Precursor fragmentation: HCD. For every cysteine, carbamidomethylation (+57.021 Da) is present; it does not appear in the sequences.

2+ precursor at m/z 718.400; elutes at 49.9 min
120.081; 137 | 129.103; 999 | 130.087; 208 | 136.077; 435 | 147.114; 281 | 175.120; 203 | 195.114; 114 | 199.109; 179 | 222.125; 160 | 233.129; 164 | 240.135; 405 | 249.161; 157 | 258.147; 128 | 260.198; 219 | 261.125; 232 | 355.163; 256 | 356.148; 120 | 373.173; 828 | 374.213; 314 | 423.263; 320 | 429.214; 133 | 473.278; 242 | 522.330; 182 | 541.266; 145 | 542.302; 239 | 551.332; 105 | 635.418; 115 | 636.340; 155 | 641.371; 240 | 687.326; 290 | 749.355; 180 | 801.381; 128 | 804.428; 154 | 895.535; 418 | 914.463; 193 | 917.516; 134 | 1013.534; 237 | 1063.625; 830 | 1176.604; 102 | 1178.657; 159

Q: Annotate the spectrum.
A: y1-H2O 129.103, y1-NH3 130.087, immonium Y 136.077, y1 147.114, internal PY-CO 233.129, b2-H2O 240.135, b2 258.147, y2 260.198, internal PY 261.125, b3-H2O 355.163, b3-NH3 356.148, b3 373.173, internal PYL 374.213, y3 423.263, internal PAPY 429.214, internal PYLV 473.278, y4 522.330, b5 541.266, internal PAPYL 542.302, y5 635.418, b11-H2O++ 636.340, internal PAPYLV 641.371, b7 801.381, y7 895.535, b8 914.463, b9 1013.534, y9 1063.625, b10 1176.604, y10 1178.657

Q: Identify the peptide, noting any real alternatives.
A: KEDPAPYLVYLK
P(correct): 99%

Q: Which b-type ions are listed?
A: b2, b3, b5, b7, b8, b9 and b10.

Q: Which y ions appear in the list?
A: y1, y2, y3, y4, y5, y7, y9 and y10.

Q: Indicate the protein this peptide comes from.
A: Probable inactive serine protease 37 (PRSS37, A4D1T9), residues 23 to 34.